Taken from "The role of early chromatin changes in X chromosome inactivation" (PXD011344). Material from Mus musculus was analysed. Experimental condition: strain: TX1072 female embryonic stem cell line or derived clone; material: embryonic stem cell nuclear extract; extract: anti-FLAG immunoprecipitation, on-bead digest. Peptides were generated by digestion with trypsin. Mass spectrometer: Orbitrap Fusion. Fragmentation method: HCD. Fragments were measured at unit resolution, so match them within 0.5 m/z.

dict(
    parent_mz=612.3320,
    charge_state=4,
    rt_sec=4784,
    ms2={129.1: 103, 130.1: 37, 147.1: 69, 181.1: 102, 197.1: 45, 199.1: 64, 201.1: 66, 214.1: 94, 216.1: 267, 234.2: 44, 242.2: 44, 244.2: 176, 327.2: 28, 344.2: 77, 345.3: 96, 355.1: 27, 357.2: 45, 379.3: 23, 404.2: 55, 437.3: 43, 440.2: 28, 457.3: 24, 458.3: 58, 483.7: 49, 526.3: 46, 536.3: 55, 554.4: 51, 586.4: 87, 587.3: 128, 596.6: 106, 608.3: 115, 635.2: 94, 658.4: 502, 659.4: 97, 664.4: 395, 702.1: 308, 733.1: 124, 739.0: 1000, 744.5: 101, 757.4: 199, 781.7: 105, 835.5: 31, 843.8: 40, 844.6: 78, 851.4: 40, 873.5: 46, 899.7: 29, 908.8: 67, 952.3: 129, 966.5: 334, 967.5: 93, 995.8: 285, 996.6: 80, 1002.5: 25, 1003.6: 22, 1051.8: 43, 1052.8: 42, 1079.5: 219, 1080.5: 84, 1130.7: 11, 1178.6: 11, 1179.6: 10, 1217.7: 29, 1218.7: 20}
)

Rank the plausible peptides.
1. SQQLSSELDKLSQELEKVGLSK (99%)

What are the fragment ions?
129.1 -> y1-H2O; 147.1 -> y1; 199.1 -> b2-NH3; 216.1 -> b2; 234.2 -> y2; 327.2 -> b3-NH3; 344.2 -> b3; 404.2 -> y4; 440.2 -> b4-NH3; 457.3 -> b4; 526.3 -> b5-H2O; 635.2 -> y17^3; 664.4 -> y18^3; 702.1 -> y19^3; 744.5 -> y20^3; 952.3 -> y17^2; 995.8 -> y18^2; 1002.5 -> y9; 1130.7 -> y10; 1217.7 -> y11; 1218.7 -> y11+i

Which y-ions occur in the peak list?
y1, y2, y4, y9, y10, y11, y17, y18, y19 and y20.

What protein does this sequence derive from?
Protein Daple (Ccdc88c, Q6VGS5), residues 918 to 939 (shared; other genes: 1).